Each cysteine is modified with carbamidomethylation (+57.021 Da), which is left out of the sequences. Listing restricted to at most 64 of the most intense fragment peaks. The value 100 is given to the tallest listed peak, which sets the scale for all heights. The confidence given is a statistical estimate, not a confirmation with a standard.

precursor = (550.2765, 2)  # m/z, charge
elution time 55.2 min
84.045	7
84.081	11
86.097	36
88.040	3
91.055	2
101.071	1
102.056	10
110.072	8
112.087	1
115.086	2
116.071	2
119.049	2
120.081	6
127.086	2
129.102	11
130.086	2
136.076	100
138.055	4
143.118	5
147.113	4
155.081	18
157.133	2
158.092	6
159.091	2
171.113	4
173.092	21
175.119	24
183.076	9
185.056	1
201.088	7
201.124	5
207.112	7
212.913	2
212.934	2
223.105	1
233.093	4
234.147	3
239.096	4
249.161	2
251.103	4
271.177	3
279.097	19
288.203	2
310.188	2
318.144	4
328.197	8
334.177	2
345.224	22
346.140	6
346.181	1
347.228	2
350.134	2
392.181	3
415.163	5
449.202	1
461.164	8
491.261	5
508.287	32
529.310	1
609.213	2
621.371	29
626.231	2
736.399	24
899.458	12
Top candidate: EAYDLYGIR (very strong, 99%)
Modifications: none
Formula: C50H74N12O16
Theoretical neutral mass: 1098.5346 Da
Precursor mass error: +3.5 ppm
Bond coverage: 7 of 8
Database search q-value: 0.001
Observed mass: 1098.538 Da
Residues the ladder does not order: E1-A2
Explained peaks:
  136.076 Y immonium
  86.097 L/I immonium
  508.287 y4
  621.371 y5
  175.119 y1
  736.399 y6
  345.224 y3
  173.092 a2
  279.097 int YD
  899.458 y7
  102.056 a1
  183.076 b2-H2O
  461.164 b4-H2O
  328.197 y3-NH3
  84.045 E-H2O immonium
  201.088 b2
  158.092 y1-NH3
  346.140 b3-H2O
  143.118 int GI-CO
  491.261 y4-NH3
  251.103 int YD-CO
  171.113 int GI
  88.040 D immonium
  271.177 y2-NH3
  392.181 int YDL
  334.177 int LYG
  350.134 int AYD
  288.203 y2
  112.087 R-NH3 immonium
  449.202 int DLYG

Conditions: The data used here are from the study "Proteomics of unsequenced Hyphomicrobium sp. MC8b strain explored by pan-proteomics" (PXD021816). Sample: Hyphomicrobium sp. MC8b. Recorded for this sample: strain: MC8b; material: cells; medium: mineral minimal medium; time: exponential phase; genome: PRJEB40967. Digested with trypsin. Mass spectrometer: Q Exactive HF.